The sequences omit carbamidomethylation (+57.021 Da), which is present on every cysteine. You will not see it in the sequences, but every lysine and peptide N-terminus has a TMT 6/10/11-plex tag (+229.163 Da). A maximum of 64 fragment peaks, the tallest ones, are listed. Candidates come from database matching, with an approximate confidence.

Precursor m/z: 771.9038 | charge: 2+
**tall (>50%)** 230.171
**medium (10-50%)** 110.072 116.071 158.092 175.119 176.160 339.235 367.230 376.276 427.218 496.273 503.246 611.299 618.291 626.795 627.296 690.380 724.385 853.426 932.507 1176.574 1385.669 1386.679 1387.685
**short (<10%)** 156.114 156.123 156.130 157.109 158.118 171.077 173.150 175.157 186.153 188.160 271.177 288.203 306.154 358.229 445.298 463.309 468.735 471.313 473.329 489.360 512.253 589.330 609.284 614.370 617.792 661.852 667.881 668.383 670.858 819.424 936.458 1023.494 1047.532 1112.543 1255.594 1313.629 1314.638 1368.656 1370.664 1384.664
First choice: HEDLETSAE(+14.02)LR, 90%
Mods: methylation on E9
Elemental formula: C62[13C]4H108N17[15N]O24
Theoretical neutral mass: 1541.7888 Da
Explained intensity: 57%
Bonds covered: 9 of 10
Protein: Titin (Ttn, A2ASS6)
Protein's organism: Mus musculus
Matched peaks: {"175.119": "y1+", "288.203": "y2+", "589.330": "y5+", "690.380": "y6+", "819.424": "y7+", "932.507": "y8+", "1047.532": "y9+", "1176.574": "y10+", "367.230": "b1+", "496.273": "b2+", "611.299": "b3+", "724.385": "b4+", "853.426": "b5+", "427.218": "b5++", "1112.543": "b8+", "1255.594": "b9+", "157.109": "y1-H2O+", "158.092": "y1-NH3+", "271.177": "y2-NH3+", "936.458": "b6-H2O+", "468.735": "b6-H2O++", "1023.494": "b7-H2O+", "512.253": "b7-H2O++", "339.235": "a1+", "110.072": "Imm-H", "230.171": "cleaved tag"}

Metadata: Sample: Mus musculus. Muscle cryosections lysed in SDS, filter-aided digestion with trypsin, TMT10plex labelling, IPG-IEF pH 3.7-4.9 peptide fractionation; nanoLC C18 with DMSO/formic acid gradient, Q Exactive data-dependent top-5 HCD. Digestion enzyme: trypsin. Instrument used: Q Exactive. Fragmentation used: HCD.